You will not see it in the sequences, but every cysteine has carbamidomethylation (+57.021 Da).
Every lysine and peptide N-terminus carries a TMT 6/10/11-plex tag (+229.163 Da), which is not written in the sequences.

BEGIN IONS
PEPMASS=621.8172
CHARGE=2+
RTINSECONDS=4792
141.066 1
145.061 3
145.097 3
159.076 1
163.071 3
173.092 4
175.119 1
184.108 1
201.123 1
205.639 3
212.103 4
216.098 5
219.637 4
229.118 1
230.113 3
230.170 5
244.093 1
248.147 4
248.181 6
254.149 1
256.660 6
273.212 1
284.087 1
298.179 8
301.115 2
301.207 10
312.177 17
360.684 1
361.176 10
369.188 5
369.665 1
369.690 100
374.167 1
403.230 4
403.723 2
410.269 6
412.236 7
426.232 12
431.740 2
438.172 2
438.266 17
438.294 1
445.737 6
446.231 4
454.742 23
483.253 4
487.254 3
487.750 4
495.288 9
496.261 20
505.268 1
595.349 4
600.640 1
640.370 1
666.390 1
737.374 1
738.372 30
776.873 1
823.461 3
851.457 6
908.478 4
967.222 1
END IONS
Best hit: AHGQDLGTAGS (prob. 99%)
Chemical formula: C48[13C]4H84N15[15N]O19
Precursor error: -0.4 ppm
Matched intensity: 77%
Bonds covered: 7 of 10
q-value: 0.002
Measured neutral mass: 1241.620 Da
Residues the ladder does not order: Q4-D5, T8-A9, G10-S11
Peak assignments:
* 141.066 = internal GT-H2O
* 145.061 = y2-H2O
* 145.097 = internal TA-CO
* 159.076 = internal GT
* 163.071 = y2
* 173.092 = internal TA
* 201.123 = internal DL-CO
* 212.103 = internal GTA-H2O
* 216.098 = y3-H2O
* 229.118 = internal DL
* 230.113 = internal GTA
* 230.170 = intact tag
* 244.093 = internal QD
* 273.212 = a1
* 301.115 = internal GQD
* 301.207 = b1
* 360.684 = b5-H2O++
* 361.176 = b5-NH3++
* 369.690 = b5++
* 374.167 = y5-H2O
* 410.269 = a2
* 426.232 = b6++
* 438.172 = internal HGQD
* 438.266 = b2
* 445.737 = b7-H2O++
* 446.231 = b7-NH3++
* 454.742 = b7++
* 487.254 = y6-H2O
* 495.288 = b3
* 496.261 = b8-H2O++
* 738.372 = b5
* 823.461 = a6
* 851.457 = b6
* 908.478 = b7

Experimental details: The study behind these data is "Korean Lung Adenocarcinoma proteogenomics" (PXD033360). Sample: Homo sapiens. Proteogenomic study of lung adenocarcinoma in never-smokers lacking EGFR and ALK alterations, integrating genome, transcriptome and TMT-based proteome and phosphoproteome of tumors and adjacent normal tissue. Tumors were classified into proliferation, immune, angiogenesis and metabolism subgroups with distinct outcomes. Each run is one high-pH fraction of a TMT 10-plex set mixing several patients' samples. Sample conditions: material: lung tissue; clinical group: never-smoker lung adenocarcinoma without EGFR or ALK alteration; extract: tryptic peptides, high-pH reversed-phase fraction, global proteome; fraction: 15. Peptides were generated by digestion with trypsin. Fragmentation: HCD; instrument: Q Exactive.